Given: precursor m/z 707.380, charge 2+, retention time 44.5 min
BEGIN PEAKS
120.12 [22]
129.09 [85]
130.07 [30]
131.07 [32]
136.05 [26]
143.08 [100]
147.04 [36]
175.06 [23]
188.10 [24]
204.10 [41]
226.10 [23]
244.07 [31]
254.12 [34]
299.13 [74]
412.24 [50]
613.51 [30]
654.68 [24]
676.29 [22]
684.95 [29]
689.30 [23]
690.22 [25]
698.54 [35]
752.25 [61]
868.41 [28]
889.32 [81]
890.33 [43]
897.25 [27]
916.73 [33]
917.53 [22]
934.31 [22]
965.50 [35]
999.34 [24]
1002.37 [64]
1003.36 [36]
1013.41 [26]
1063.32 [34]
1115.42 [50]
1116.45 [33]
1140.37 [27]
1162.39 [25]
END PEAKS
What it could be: {"(+57.02)-IQILHGGAESGFK": 0.70}
Measured neutral mass: 1412.745 Da
Peak labels: {"F immonium": 120.12, "y1-H2O": 129.09, "a1": 143.08, "y1": 147.04, "b2": 299.13, "b3": 412.24, "prec-H2O++": 698.54, "y8": 752.25, "y9": 889.32, "y9 M+1": 890.33, "y10": 1002.37, "y10 M+1": 1003.36, "b10": 1063.32, "y11": 1115.42, "y11 M+1": 1116.45}

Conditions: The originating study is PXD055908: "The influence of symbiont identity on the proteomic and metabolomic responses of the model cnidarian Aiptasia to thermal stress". The biological source of the sample is Exaiptasia diaphana. Peptides were produced with trypsin as the protease. Acquisition details: instrument Orbitrap Fusion Lumos, fragmentation HCD. Expect fragment mass errors of up to 0.5 m/z.